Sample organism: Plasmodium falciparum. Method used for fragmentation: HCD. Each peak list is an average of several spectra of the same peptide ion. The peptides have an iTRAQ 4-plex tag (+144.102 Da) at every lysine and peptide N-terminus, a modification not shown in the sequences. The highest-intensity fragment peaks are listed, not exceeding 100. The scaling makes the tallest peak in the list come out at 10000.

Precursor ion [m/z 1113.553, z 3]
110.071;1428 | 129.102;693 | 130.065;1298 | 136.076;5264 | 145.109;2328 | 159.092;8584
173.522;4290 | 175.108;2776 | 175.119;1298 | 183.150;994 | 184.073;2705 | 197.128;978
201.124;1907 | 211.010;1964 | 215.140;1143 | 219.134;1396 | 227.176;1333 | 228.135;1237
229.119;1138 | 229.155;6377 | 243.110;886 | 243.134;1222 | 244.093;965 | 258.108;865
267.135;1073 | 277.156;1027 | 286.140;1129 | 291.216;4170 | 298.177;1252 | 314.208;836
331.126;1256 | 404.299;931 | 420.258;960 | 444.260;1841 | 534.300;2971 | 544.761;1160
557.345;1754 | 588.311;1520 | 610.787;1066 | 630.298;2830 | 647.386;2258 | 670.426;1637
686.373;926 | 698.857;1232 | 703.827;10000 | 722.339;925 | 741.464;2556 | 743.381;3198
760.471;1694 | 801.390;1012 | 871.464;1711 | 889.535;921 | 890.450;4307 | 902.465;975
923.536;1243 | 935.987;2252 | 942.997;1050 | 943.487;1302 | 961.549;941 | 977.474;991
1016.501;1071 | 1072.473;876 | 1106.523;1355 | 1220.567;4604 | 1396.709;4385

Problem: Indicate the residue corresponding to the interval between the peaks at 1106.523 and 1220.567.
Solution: The spacing of 114.044 matches asparagine (N), whose residue mass is 114.043.

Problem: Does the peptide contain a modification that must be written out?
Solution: No reportable modification.

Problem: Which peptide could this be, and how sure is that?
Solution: QQNDLFSENWLYFLPSSSDYLLNEK
P(correct): 0.99

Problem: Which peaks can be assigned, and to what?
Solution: immonium Y at 136.076; cleaved tag at 145.109; immonium W at 159.092; y1 at 291.216; LPS internal at 298.177; SEN internal at 331.126; y2 at 420.258; y3 at 534.300; b4 at 630.298; y4 at 647.386; y11(2+) at 698.857; b5 at 743.381; y5 at 760.471; b6 at 890.450; y6 at 923.536; b7 at 977.474; b8 at 1106.523; b9 at 1220.567; y11 at 1396.709

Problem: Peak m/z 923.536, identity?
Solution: m/z 923.536 is assigned as y6, that is, the last 6 residues (YLLNEK), charge 1+.

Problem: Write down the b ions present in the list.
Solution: b4, b5, b6, b7, b8 and b9.

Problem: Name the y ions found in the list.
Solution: y1, y2, y3, y4, y5, y6 and y11.